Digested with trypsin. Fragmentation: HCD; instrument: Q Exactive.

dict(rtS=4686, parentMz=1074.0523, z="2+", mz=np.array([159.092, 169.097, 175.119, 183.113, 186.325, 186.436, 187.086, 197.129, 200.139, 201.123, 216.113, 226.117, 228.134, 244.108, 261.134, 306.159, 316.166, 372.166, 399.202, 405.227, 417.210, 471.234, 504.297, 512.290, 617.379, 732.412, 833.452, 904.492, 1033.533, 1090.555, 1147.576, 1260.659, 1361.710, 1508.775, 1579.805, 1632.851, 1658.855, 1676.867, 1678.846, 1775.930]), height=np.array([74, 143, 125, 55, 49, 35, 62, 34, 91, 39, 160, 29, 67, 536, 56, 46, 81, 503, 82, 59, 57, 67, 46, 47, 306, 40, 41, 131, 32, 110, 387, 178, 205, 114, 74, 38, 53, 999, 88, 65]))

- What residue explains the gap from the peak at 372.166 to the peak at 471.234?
  Difference 99.068, in line with valine (V) (residue mass 99.068).

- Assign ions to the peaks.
  159.092 [immonium W], 169.097 [int(PA)], 175.119 [y(1)], 197.129 [int(VP)], 200.139 [int(QV-CO)], 216.113 [a(2)], 228.134 [int(QV)], 244.108 [b(2)], 306.159 [y(2)], 316.166 [int(PAF)], 372.166 [b(3)], 405.227 [y(3)], 417.210 [int(PAFT)], 471.234 [b(4)], 504.297 [y(4)], 617.379 [y(5)], 732.412 [y(6)], 833.452 [y(7)], 904.492 [y(8)], 1033.533 [y(9)], 1090.555 [y(10)], 1147.576 [y(11)], 1260.659 [y(12)], 1361.710 [y(13)], 1508.775 [y(14)], 1579.805 [y(15)], 1658.855 [y(16)-H2O], 1676.867 [y(16)], 1775.930 [y(17)]

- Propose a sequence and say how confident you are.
  1) GWQVPAFTLGGEATDIVVMR	0.99

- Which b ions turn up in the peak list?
  b2, b3 and b4.

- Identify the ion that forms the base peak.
  The annotation at m/z 1676.867 is y(16), which stands for the last 16 residues (PAFTLGGEATDIVVMR), charge 1+.

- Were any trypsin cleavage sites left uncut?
  No missed sites.